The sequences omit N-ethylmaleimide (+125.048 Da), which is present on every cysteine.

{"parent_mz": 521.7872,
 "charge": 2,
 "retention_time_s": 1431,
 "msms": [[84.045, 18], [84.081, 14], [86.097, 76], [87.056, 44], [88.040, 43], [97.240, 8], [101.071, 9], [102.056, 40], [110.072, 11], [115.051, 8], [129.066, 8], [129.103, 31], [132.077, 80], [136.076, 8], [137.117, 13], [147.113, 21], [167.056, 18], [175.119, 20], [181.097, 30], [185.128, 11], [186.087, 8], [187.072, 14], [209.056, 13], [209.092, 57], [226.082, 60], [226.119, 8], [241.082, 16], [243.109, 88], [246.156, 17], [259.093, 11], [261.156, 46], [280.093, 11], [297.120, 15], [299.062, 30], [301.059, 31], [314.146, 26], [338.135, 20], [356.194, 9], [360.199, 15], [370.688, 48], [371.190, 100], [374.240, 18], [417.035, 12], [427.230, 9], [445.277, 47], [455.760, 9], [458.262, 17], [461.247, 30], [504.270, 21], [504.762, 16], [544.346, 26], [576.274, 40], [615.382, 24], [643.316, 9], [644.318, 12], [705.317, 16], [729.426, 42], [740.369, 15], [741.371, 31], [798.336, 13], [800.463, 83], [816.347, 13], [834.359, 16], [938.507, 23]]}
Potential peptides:
1. NQANAVAINK, 99%
Modifications: none
Calculated monoisotopic mass: 1041.5567 Da
Precursor error: +3.0 ppm
Explained intensity: 41%
Backbone bonds with an ion: 8 of 9
From protein: LD10456p (Tif-IA, Q9V9M6)
Protein positions: 23-32
Measured neutral mass: 1041.560 Da
Residues the ladder does not order: N1-Q2
Labelled peaks: 243.109 -> b2, 800.463 -> y8, 86.097 -> immonium L/I, 226.082 -> b2-NH3, 445.277 -> y4, 261.156 -> y2, 87.056 -> a1, 729.426 -> y7, 129.103 -> y1-H2O, 314.146 -> b3, 544.346 -> y5, 615.382 -> y6, 147.113 -> y1, 374.240 -> y3, 84.045 -> immonium Q-NH3, 297.120 -> b3-NH3, 84.081 -> immonium K-NH3, 356.194 -> internal ANAV, 101.071 -> immonium Q

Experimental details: The sample was obtained from Drosophila melanogaster. Conditions of this sample: strain: S2R+; material: cells; silac mix: Hakai knockdown (heavy) vs lacZ control knockdown (light), forward. The proteins underwent trypsin digestion. Acquisition: HCD on Q Exactive Plus.